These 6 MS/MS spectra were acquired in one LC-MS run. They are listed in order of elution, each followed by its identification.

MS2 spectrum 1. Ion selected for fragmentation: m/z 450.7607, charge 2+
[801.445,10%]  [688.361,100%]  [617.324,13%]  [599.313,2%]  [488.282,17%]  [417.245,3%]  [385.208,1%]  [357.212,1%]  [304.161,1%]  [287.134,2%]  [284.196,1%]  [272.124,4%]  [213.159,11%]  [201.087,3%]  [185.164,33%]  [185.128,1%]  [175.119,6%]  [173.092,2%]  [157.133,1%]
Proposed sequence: VIAEAIER
How sure: 0.99
Lower-ranked matches: none
Mods: none
Mass error: -0.9 ppm
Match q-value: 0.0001
Protein match: Serine hydroxymethyltransferase (glyA, P66803)
Ion assignments:
[801.445,10%] [y7]  [688.361,100%] [y6]  [617.324,13%] [y5]  [599.313,2%] [y5-H2O]  [488.282,17%] [y4]  [417.245,3%] [y3]  [385.208,1%] [int(IAEA)]  [357.212,1%] [?]  [304.161,1%] [y2]  [287.134,2%] [y2-NH3]  [284.196,1%] [b3]  [272.124,4%] [int(AEA)]  [213.159,11%] [b2]  [201.087,3%] [int(AE)]  [185.164,33%] [a2]  [185.128,1%] [int(IA)]  [175.119,6%] [y1]  [173.092,2%] [int(AE-CO)]  [157.133,1%] [int(IA-CO)]

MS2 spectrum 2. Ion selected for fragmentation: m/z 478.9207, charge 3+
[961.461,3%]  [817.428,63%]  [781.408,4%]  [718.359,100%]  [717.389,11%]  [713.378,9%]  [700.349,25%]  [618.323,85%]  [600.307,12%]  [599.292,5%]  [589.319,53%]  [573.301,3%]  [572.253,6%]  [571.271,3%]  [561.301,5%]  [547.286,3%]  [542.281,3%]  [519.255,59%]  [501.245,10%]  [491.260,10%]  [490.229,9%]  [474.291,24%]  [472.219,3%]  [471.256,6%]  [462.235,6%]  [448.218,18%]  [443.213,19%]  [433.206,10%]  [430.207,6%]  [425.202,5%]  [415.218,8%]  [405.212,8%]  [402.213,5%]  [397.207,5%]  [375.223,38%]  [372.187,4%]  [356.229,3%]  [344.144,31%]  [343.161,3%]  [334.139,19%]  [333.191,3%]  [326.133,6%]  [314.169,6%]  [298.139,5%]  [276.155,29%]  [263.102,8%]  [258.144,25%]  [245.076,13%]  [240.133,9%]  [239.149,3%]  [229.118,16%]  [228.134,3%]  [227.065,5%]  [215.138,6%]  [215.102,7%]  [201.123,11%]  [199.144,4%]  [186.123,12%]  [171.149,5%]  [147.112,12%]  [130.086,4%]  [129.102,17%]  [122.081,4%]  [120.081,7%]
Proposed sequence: GKFDAVVEDVVEK
How sure: 0.99
Lower-ranked matches: none
Mods: none
Mass error: +0.0 ppm
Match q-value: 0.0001
Protein match: Protein translocase subunit SecA 1 (secA1, Q99VM2)
Ion assignments:
[961.461,3%] [b9]  [817.428,63%] [y7]  [781.408,4%] [?]  [718.359,100%] [y6]  [717.389,11%] [b7]  [713.378,9%] [?]  [700.349,25%] [y6-H2O]  [618.323,85%] [b6]  [600.307,12%] [b6-H2O]  [599.292,5%] [?]  [589.319,53%] [y5]  [573.301,3%] [?]  [572.253,6%] [?]  [571.271,3%] [?]  [561.301,5%] [?]  [547.286,3%] [?]  [542.281,3%] [?]  [519.255,59%] [b5]  [501.245,10%] [b5-H2O]  [491.260,10%] [a5]  [490.229,9%] [?]  [474.291,24%] [y4]  [472.219,3%] [?]  [471.256,6%] [?]  [462.235,6%] [int(KFDA)]  [448.218,18%] [b4]  [443.213,19%] [int(VVED)]  [433.206,10%] [int(FDAV)]  [430.207,6%] [b4-H2O]  [425.202,5%] [?]  [415.218,8%] [?]  [405.212,8%] [?]  [402.213,5%] [?]  [397.207,5%] [?]  [375.223,38%] [y3]  [372.187,4%] [?]  [356.229,3%] [?]  [344.144,31%] [int(VED)]  [343.161,3%] [?]  [334.139,19%] [int(FDA)]  [333.191,3%] [b3]  [326.133,6%] [int(VED-H2O)]  [314.169,6%] [int(DVV)]  [298.139,5%] [?]  [276.155,29%] [y2]  [263.102,8%] [int(FD)]  [258.144,25%] [y2-H2O]  [245.076,13%] [int(ED)]  [240.133,9%] [?]  [239.149,3%] [?]  [229.118,16%] [int(VE)]  [228.134,3%] [?]  [227.065,5%] [int(ED-H2O)]  [215.138,6%] [?]  [215.102,7%] [int(DV)]  [201.123,11%] [int(VE-CO)]  [199.144,4%] [int(VV)]  [186.123,12%] [b2]  [171.149,5%] [int(VV-CO)]  [147.112,12%] [y1]  [130.086,4%] [y1-NH3]  [129.102,17%] [y1-H2O]  [122.081,4%] [?]  [120.081,7%] [immonium F]

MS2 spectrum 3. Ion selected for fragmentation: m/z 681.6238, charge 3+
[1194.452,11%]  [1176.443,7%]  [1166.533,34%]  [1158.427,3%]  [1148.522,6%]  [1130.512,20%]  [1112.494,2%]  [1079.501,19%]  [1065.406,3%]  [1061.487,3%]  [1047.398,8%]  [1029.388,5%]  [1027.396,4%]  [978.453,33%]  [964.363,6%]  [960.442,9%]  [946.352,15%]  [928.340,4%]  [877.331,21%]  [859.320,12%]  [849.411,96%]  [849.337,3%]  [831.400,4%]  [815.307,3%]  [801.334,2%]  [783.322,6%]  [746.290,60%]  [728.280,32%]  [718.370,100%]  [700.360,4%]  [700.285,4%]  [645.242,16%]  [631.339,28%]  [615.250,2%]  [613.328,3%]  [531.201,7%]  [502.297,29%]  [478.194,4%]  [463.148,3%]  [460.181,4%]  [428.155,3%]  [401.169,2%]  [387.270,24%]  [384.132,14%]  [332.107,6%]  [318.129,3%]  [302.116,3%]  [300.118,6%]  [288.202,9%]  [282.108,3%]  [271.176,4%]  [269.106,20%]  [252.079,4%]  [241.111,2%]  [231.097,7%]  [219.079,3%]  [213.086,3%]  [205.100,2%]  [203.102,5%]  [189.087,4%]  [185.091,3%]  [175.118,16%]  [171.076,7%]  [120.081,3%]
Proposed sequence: MHDFNTMSTEMSEDVIR
How sure: 0.99
Lower-ranked matches: none
Mods: none
Mass error: -2.3 ppm
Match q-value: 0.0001
Protein match: Formate acetyltransferase (pflB, Q99WZ7)
Ion assignments:
[1194.452,11%] [b10]  [1176.443,7%] [b10-H2O]  [1166.533,34%] [y10]  [1158.427,3%] [?]  [1148.522,6%] [y10-H2O]  [1130.512,20%] [?]  [1112.494,2%] [?]  [1079.501,19%] [y9]  [1065.406,3%] [b9]  [1061.487,3%] [y9-H2O]  [1047.398,8%] [b9-H2O]  [1029.388,5%] [?]  [1027.396,4%] [?]  [978.453,33%] [y8]  [964.363,6%] [b8]  [960.442,9%] [y8-H2O]  [946.352,15%] [b8-H2O]  [928.340,4%] [?]  [877.331,21%] [b7]  [859.320,12%] [b7-H2O]  [849.411,96%] [y7]  [849.337,3%] [a7]  [831.400,4%] [y7-H2O]  [815.307,3%] [?]  [801.334,2%] [?]  [783.322,6%] [?]  [746.290,60%] [b6]  [728.280,32%] [b6-H2O]  [718.370,100%] [y6]  [700.360,4%] [y6-H2O]  [700.285,4%] [?]  [645.242,16%] [b5]  [631.339,28%] [y5]  [615.250,2%] [?]  [613.328,3%] [y5-H2O]  [531.201,7%] [b4]  [502.297,29%] [y4]  [478.194,4%] [int(DFNT)]  [463.148,3%] [int(MSED)]  [460.181,4%] [?]  [428.155,3%] [?]  [401.169,2%] [?]  [387.270,24%] [y3]  [384.132,14%] [b3]  [332.107,6%] [int(SED)]  [318.129,3%] [int(STE)]  [302.116,3%] [?]  [300.118,6%] [int(STE-H2O)]  [288.202,9%] [y2]  [282.108,3%] [?]  [271.176,4%] [y2-NH3]  [269.106,20%] [b2]  [252.079,4%] [?]  [241.111,2%] [a2]  [231.097,7%] [int(TE)]  [219.079,3%] [int(MS)]  [213.086,3%] [int(TE-H2O)]  [205.100,2%] [?]  [203.102,5%] [int(TE-CO)]  [189.087,4%] [int(ST)]  [185.091,3%] [?]  [175.118,16%] [y1]  [171.076,7%] [int(ST-H2O)]  [120.081,3%] [immonium F]

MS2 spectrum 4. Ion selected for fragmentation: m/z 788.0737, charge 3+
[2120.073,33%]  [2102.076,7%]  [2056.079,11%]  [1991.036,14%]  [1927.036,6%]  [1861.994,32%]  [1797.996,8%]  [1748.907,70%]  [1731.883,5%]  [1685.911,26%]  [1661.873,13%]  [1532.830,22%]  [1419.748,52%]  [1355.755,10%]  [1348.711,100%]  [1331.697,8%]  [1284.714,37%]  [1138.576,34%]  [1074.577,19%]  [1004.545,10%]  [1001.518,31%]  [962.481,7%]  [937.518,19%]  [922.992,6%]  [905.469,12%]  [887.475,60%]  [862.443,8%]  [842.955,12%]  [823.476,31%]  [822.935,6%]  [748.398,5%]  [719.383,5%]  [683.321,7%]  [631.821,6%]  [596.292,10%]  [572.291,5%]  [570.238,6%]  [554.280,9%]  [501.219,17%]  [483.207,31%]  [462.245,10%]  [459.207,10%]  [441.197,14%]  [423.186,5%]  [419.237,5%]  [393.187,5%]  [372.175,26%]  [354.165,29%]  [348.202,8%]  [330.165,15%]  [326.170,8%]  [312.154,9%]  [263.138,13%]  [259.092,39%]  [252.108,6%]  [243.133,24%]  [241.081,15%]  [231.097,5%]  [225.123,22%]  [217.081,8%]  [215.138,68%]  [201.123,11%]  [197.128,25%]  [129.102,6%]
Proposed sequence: EIEELSELAPLHNPANLM[Oxidation]GIR
How sure: 0.99
Lower-ranked matches: none
Mods: oxidation on M18
Mass error: -0.2 ppm
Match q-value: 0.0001
Protein match: Acetate kinase (ackA, Q931P6)
Ion assignments:
[2120.073,33%] [y19]  [2102.076,7%] [y19-H2O]  [2056.079,11%] [y19-CH4SO]  [1991.036,14%] [y18]  [1927.036,6%] [y18-CH4SO]  [1861.994,32%] [y17]  [1797.996,8%] [y17-CH4SO]  [1748.907,70%] [y16]  [1731.883,5%] [y16-NH3]  [1685.911,26%] [?]  [1661.873,13%] [y15]  [1532.830,22%] [y14]  [1419.748,52%] [y13]  [1355.755,10%] [y13-CH4SO]  [1348.711,100%] [y12]  [1331.697,8%] [y12-NH3]  [1284.714,37%] [y12-CH4SO]  [1138.576,34%] [y10]  [1074.577,19%] [y10-CH4SO]  [1004.545,10%] [?]  [1001.518,31%] [y9]  [962.481,7%] [?]  [937.518,19%] [y9-CH4SO]  [922.992,6%] [y17-NH3++]  [905.469,12%] [?]  [887.475,60%] [y8]  [862.443,8%] [?]  [842.955,12%] [?]  [823.476,31%] [y8-CH4SO]  [822.935,6%] [y15-NH3++]  [748.398,5%] [?]  [719.383,5%] [y6]  [683.321,7%] [b6-H2O]  [631.821,6%] [?]  [596.292,10%] [b5-H2O]  [572.291,5%] [?]  [570.238,6%] [?]  [554.280,9%] [?]  [501.219,17%] [b4]  [483.207,31%] [b4-H2O]  [462.245,10%] [int(PLHN)]  [459.207,10%] [int(EELS)]  [441.197,14%] [?]  [423.186,5%] [?]  [419.237,5%] [int(APLH)]  [393.187,5%] [?]  [372.175,26%] [b3]  [354.165,29%] [b3-H2O]  [348.202,8%] [int(PLH)]  [330.165,15%] [int(ELS)]  [326.170,8%] [?]  [312.154,9%] [int(ELS-H2O)]  [263.138,13%] [?]  [259.092,39%] [int(EE)]  [252.108,6%] [int(HN)]  [243.133,24%] [b2]  [241.081,15%] [int(EE-H2O)]  [231.097,5%] [int(EE-CO)]  [225.123,22%] [b2-H2O]  [217.081,8%] [int(SE)]  [215.138,68%] [a2]  [201.123,11%] [int(LS)]  [197.128,25%] [?]  [129.102,6%] [?]

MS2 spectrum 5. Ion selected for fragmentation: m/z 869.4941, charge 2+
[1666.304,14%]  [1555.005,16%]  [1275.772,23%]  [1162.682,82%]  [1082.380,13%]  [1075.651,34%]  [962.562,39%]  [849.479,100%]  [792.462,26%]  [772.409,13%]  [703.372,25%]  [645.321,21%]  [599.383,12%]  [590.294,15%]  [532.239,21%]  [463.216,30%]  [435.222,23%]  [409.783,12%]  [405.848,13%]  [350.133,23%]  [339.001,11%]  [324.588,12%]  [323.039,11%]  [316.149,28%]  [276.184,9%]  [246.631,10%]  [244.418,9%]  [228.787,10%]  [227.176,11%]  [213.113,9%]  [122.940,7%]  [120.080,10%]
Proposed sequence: ISDFLSLIGGYQALLK
How sure: 0.90
Lower-ranked matches: none
Mods: none
Mass error: +1.4 ppm
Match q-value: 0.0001
Protein match: Probable cell division protein WhiA (whiA, Q7A2U9)
Ion assignments:
[1666.304,14%] [?]  [1555.005,16%] [?]  [1275.772,23%] [y12]  [1162.682,82%] [y11]  [1082.380,13%] [?]  [1075.651,34%] [y10]  [962.562,39%] [y9]  [849.479,100%] [y8]  [792.462,26%] [y7]  [772.409,13%] [?]  [703.372,25%] [?]  [645.321,21%] [b6-H2O]  [599.383,12%] [?]  [590.294,15%] [?]  [532.239,21%] [?]  [463.216,30%] [b4]  [435.222,23%] [a4]  [409.783,12%] [?]  [405.848,13%] [?]  [350.133,23%] [int(SDF)]  [339.001,11%] [?]  [324.588,12%] [?]  [323.039,11%] [?]  [316.149,28%] [b3]  [276.184,9%] [?]  [246.631,10%] [?]  [244.418,9%] [?]  [228.787,10%] [?]  [227.176,11%] [int(LI)]  [213.113,9%] [?]  [122.940,7%] [?]  [120.080,10%] [immonium F]

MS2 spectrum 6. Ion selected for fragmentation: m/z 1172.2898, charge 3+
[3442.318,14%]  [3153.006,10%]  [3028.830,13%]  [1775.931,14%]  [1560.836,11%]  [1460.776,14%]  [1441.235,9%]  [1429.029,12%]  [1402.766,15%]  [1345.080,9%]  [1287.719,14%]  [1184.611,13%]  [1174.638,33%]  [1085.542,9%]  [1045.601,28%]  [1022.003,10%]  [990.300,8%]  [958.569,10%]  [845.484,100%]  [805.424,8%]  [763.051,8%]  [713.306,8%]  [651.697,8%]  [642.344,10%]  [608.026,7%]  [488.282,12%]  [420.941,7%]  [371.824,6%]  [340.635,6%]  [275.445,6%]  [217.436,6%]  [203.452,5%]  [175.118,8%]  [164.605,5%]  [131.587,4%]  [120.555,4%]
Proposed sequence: LLLAGESTNADVVITEIGGTTGDIESLPFIEAIR
How sure: 0.90
Lower-ranked matches: none
Mods: none
Mass error: +0.6 ppm
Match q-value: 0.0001
Protein match: CTP synthase (pyrG, P65923)
Ion assignments:
[3442.318,14%] [?]  [3153.006,10%] [?]  [3028.830,13%] [?]  [1775.931,14%] [y17]  [1560.836,11%] [y14]  [1460.776,14%] [?]  [1441.235,9%] [?]  [1429.029,12%] [?]  [1402.766,15%] [y12]  [1345.080,9%] [?]  [1287.719,14%] [y11]  [1184.611,13%] [b12]  [1174.638,33%] [y10]  [1085.542,9%] [b11]  [1045.601,28%] [y9]  [1022.003,10%] [?]  [990.300,8%] [?]  [958.569,10%] [y8]  [845.484,100%] [y7]  [805.424,8%] [?]  [763.051,8%] [?]  [713.306,8%] [?]  [651.697,8%] [?]  [642.344,10%] [?]  [608.026,7%] [?]  [488.282,12%] [y4]  [420.941,7%] [?]  [371.824,6%] [?]  [340.635,6%] [?]  [275.445,6%] [?]  [217.436,6%] [?]  [203.452,5%] [?]  [175.118,8%] [y1]  [164.605,5%] [?]  [131.587,4%] [?]  [120.555,4%] [?]

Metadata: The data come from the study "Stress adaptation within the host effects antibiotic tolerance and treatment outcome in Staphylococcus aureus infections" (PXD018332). Source species: Staphylococcus aureus. Experimental condition: extract: insoluble protein fraction, trypsin digest. Protease used: trypsin. The instrument in this experiment was Q Exactive.